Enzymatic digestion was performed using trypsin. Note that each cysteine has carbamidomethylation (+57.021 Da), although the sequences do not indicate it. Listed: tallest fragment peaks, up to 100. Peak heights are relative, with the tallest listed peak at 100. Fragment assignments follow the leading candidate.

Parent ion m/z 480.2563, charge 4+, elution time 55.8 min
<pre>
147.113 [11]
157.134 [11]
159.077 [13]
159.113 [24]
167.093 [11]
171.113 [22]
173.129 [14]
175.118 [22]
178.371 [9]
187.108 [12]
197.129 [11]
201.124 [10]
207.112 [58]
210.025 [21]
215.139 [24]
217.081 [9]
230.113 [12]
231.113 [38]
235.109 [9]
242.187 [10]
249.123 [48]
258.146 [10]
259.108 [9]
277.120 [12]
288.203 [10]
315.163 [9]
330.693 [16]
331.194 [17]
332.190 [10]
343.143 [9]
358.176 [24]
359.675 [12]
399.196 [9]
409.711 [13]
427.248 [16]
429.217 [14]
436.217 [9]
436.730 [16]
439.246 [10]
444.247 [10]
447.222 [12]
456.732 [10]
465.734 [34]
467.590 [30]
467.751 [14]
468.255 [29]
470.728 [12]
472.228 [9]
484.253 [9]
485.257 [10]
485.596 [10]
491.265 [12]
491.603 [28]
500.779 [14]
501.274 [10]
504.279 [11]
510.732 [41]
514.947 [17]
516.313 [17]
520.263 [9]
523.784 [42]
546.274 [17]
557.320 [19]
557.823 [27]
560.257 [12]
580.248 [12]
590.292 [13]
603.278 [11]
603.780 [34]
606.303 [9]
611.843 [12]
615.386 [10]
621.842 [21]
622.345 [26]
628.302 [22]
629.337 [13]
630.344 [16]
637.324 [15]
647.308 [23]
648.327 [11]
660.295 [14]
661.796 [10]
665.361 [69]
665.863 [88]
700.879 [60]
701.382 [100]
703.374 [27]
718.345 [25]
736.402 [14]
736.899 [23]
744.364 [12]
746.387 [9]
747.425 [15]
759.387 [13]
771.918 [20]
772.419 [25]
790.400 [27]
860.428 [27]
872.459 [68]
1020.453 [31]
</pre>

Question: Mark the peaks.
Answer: 147.113 is y_1 +K, 330.693 is y_6++, 872.459 is y_8 +PD, 436.730 is y_8++, 500.779 is y_9++ +K, 557.320 is y_10++ +L, 621.842 is y_11++ +E, 665.361 is y_12++ +S, 700.879 is y_13++ +A, 467.590 is y_13+++, 736.402 is y_14++ +A, 491.265 is y_14+++, 771.918 is y_15++ +A, 514.947 is y_15+++, 277.120 is b_2 +EF, 447.222 is b_4 +VA, 523.784 is b_10++, 259.108 is b_2-H2O, 358.176 is b_3-H2O, 429.217 is b_4-H2O, 249.123 is a_2, 230.113 is int. AAS, 622.345 is y_11++ 13C, 665.863 is y_12++ 13C, 701.382 is y_13++ 13C, 736.899 is y_14++ 13C, 772.419 is y_15++ 13C

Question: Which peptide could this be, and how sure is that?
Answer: EFVAAASELKPDSGVNRK
Confidence: 0.99
Also possible: -

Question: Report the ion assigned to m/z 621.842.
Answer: Ion: y_11++. m/z: 621.842. Corresponds to the last 11 residues (ELKPDSGVNRK), charge 2+.

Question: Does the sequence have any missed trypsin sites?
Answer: It contains 1, located after R17.

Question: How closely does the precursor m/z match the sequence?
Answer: The calculated value is m/z 480.2562, and the resulting error is +0.3 ppm.